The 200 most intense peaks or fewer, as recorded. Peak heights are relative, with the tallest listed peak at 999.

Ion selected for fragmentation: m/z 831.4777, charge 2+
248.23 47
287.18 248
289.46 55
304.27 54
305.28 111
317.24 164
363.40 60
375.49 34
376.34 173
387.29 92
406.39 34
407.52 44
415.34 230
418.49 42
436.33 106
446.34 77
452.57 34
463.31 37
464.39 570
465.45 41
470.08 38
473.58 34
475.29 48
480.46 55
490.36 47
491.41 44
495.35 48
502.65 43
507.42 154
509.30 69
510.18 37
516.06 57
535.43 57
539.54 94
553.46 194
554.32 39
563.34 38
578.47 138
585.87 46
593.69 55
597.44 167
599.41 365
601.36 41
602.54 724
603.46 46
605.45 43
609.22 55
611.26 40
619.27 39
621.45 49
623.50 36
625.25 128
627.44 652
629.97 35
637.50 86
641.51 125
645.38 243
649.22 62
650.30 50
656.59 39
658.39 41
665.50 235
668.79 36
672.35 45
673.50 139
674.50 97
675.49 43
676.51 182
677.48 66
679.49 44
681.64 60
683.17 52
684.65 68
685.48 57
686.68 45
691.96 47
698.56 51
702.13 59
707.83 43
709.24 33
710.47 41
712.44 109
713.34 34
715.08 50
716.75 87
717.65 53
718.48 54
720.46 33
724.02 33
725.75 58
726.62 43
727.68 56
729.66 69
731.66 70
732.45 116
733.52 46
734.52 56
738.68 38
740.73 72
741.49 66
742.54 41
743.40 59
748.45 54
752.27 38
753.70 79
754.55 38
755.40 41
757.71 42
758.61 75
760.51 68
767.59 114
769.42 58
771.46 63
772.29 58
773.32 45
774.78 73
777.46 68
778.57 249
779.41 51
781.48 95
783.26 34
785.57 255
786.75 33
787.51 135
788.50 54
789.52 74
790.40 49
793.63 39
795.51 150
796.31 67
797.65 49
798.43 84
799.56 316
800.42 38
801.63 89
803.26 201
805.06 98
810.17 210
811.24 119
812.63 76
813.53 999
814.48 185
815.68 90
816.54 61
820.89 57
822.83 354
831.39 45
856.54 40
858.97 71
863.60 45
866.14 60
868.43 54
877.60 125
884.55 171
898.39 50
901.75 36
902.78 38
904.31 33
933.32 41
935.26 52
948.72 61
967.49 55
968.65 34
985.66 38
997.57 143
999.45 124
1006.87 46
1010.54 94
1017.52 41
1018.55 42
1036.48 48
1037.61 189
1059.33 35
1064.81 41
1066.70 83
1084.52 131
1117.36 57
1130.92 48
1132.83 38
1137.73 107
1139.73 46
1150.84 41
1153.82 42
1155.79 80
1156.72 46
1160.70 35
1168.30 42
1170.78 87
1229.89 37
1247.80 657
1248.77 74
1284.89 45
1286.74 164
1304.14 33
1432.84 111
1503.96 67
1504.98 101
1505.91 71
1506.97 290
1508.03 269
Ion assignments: [(376.34, "y1 +K[+229.1629]"), (507.42, "y2 +M"), (578.47, "y3 +A"), (665.50, "y4 +S"), (778.57, "y5 +L"), (877.60, "y6 +V"), (1037.61, "y7 +C[+57.0215]"), (1247.80, "y9 +PL"), (287.18, "b1 +[+229.1629]-G"), (415.34, "b2 +Q"), (785.57, "b5 +PLC[+57.0215]"), (884.55, "b6 +V"), (997.57, "b7 +L"), (1155.79, "b9 +SA"), (1286.74, "b10 +M"), (490.36, "y2-NH3"), (760.51, "y5-H2O"), (495.35, "b3-NH3"), (1066.70, "b8-H2O"), (1137.73, "b9-H2O"), (387.29, "a2"), (597.44, "a4"), (822.83, "p-H2O^2"), (779.41, "y5 isotope"), (786.75, "b5 isotope"), (1156.72, "b9 isotope"), (1248.77, "y9 isotope")]
Suggested sequence: [+229.1629]-GQPLC[+57.0215]VLSAMK[+229.1629] 0.99
Modifications: a TMT 6/10/11-plex tag on the N-terminus, carbamidomethylation on C5 and a TMT 6/10/11-plex tag on K11; Elemental formula: C67[13C]8H130N16[15N]2O19S2; Theoretical neutral mass: 1660.9410 Da; Share of listed intensity explained: 23%; Observed mass: 1660.941 Da

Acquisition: The specimen is from Mus musculus. Digestion protease: trypsin. Peptides were fragmented with CID. Expect fragment mass errors of up to 0.5 m/z.